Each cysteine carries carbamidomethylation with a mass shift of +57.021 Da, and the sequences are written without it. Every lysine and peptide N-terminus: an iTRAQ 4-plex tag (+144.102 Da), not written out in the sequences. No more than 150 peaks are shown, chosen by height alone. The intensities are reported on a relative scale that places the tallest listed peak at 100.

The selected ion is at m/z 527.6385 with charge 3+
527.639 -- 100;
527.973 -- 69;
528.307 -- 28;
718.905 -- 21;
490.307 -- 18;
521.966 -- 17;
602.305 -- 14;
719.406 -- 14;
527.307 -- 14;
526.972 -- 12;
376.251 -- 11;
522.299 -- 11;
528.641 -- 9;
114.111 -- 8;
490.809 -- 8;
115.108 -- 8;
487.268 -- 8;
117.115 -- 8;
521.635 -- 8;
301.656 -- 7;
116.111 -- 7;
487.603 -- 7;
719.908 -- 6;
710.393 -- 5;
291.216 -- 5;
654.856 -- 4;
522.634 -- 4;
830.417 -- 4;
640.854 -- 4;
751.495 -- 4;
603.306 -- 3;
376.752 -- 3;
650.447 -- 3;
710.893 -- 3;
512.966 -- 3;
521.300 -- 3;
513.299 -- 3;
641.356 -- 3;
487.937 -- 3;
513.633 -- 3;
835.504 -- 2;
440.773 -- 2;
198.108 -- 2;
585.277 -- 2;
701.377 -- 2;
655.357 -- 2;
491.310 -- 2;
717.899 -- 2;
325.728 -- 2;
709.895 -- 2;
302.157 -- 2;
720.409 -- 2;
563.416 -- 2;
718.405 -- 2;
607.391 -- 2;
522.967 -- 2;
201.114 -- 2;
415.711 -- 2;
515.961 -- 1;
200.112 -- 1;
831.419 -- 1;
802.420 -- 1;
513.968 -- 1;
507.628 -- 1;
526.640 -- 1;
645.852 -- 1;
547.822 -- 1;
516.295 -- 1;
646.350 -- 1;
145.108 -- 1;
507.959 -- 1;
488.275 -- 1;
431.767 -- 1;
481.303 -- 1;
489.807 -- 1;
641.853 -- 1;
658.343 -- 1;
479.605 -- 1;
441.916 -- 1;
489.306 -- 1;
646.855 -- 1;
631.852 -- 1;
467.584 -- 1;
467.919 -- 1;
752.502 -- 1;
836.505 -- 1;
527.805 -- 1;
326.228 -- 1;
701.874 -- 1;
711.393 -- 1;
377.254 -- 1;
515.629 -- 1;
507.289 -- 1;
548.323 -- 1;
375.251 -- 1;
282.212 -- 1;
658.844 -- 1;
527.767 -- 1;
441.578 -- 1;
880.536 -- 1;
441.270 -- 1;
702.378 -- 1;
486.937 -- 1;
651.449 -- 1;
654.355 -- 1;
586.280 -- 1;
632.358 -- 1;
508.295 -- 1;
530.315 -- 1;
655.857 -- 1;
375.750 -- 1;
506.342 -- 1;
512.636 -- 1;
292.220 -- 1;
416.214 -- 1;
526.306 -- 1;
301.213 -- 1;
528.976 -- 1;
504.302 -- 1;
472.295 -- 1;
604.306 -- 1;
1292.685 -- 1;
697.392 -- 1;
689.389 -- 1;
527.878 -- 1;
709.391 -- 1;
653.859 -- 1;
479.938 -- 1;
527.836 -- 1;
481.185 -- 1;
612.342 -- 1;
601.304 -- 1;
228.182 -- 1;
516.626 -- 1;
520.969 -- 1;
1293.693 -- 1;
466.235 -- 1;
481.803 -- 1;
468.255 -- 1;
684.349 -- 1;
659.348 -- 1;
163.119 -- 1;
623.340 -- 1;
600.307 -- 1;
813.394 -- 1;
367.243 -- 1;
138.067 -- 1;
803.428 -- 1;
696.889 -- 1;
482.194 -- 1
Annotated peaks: y(1) at 291.22 | y(2) at 563.42 | y(2)++ at 282.21 | y(3) at 650.45 | y(3)++ at 325.73 | y(4) at 751.50 | y(4)++ at 376.25 | y(5) at 880.54 | y(5)++ at 440.77 | y(6)++ at 490.31 | y(7)++ at 547.82 | y(8)++ at 612.34 | y(9)++ at 640.85 | b(1) at 301.21 | b(4) at 602.31 | b(4)++ at 301.66 | b(5) at 701.38 | b(6) at 830.42 | b(6)++ at 415.71 | b(7)++ at 466.24 | b(9)++ at 645.85 | y(4)-H2O++ at 367.24 | y(5)-H2O++ at 431.77 | y(6)-H2O++ at 481.30 | y(9)-H2O++ at 631.85 | b(4)-NH3 at 585.28 | b(5)-NH3 at 684.35 | b(6)-NH3 at 813.39 | a(6) at 802.42 | precursor-H2O+++ at 521.64 | precursor-NH3+++ at 521.97 | precursor+++ at 527.64 | intact tag at 145.11 | reporter ion at 114.11 | reporter ion at 115.11 | reporter ion at 116.11 | reporter ion at 117.12 | y(1) iso1 at 292.22 | b(4)++ iso1 at 302.16 | y(3)++ iso1 at 326.23 | y(4)++ iso1 at 376.75 | y(4)++ iso2 at 377.25 | b(6)++ iso1 at 416.21 | y(5)++ iso1 at 441.27 | y(6)-H2O++ iso1 at 481.80 | y(6)++ iso1 at 490.81 | y(6)++ iso2 at 491.31 | precursor-NH3+++ iso1 at 522.30 | precursor-NH3+++ iso2 at 522.63 | precursor-NH3+++ iso3 at 522.97 | y(7)++ iso1 at 548.32 | b(4)-NH3 iso1 at 586.28 | b(4) iso1 at 603.31 | b(4) iso2 at 604.31 | y(9)-H2O++ iso1 at 632.36 | y(9)++ iso1 at 641.36 | y(9)++ iso2 at 641.85 | b(9)++ iso1 at 646.35 | b(9)++ iso2 at 646.86 | y(3) iso1 at 651.45 | b(5) iso1 at 702.38 | y(4) iso1 at 752.50 | a(6) iso1 at 803.43 | b(6) iso1 at 831.42
Sequence: RGEDVETSKK [firm]
Theoretical neutral mass: 1579.8895 Da
Share of listed intensity explained: 52%
Cleavages seen: 9 of 9
Stretches of unproven order: none

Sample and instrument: Taxon: Homo sapiens. For digestion, trypsin was used. Data were collected on LTQ Orbitrap Velos.